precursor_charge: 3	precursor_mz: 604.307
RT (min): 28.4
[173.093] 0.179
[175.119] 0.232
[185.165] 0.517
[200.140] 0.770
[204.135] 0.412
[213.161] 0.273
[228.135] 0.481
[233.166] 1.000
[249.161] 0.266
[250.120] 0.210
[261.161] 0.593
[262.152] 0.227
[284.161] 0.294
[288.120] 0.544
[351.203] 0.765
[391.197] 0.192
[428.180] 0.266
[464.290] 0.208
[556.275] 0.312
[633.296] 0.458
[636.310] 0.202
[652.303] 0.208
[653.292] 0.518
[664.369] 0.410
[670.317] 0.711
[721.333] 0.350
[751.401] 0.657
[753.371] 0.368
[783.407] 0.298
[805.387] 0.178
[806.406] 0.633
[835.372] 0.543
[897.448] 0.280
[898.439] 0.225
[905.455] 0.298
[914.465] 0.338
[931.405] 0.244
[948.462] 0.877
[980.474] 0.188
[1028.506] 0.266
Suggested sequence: KNPTDNINYSAEIFGK
Certainty: 99%
Modified residues: none; Chemical formula: C80H123N21O27; Explained intensity: 40%; Bonds covered: 9 of 15; Neutral mass: 1809.899 Da; Residues the ladder does not order: K1-D5, A11-E12, G15-K16
Labelled peaks:
[173.093] 0.179 (n/a)
[175.119] 0.232 (n/a)
[185.165] 0.517 (n/a)
[200.140] 0.770 (n/a)
[204.135] 0.412 (y2)
[213.161] 0.273 (n/a)
[228.135] 0.481 (n/a)
[233.166] 1.000 (n/a)
[249.161] 0.266 (n/a)
[250.120] 0.210 (n/a)
[261.161] 0.593 (n/a)
[262.152] 0.227 (n/a)
[284.161] 0.294 (n/a)
[288.120] 0.544 (internal-SAE)
[351.203] 0.765 (y3)
[391.197] 0.192 (internal-INY)
[428.180] 0.266 (internal-NPTD)
[464.290] 0.208 (y4)
[556.275] 0.312 (b5)
[633.296] 0.458 (n/a)
[636.310] 0.202 (n/a)
[652.303] 0.208 (b6-H2O)
[653.292] 0.518 (b6-NH3)
[664.369] 0.410 (y6)
[670.317] 0.711 (b6)
[721.333] 0.350 (n/a)
[751.401] 0.657 (y7)
[753.371] 0.368 (n/a)
[783.407] 0.298 (b7)
[805.387] 0.178 (n/a)
[806.406] 0.633 (n/a)
[835.372] 0.543 (n/a)
[897.448] 0.280 (b8)
[898.439] 0.225 (n/a)
[905.455] 0.298 (n/a)
[914.465] 0.338 (y8)
[931.405] 0.244 (n/a)
[948.462] 0.877 (n/a)
[980.474] 0.188 (n/a)
[1028.506] 0.266 (y9)

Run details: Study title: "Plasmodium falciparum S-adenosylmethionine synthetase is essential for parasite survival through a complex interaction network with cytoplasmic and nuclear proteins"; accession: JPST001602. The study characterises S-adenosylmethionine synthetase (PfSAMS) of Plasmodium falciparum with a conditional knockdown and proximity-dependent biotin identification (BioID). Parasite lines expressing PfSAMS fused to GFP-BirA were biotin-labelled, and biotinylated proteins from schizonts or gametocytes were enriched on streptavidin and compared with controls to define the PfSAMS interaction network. Conditions of this sample: organism: Plasmodium falciparum; strain: NF54; extract: streptavidin pull-down of biotinylated proteins; method: nanoLC-MS/MS Orbitrap Exploris 480 DDA positive mode. Enzymatic digestion was performed using trypsin. Precursor fragmentation: HCD.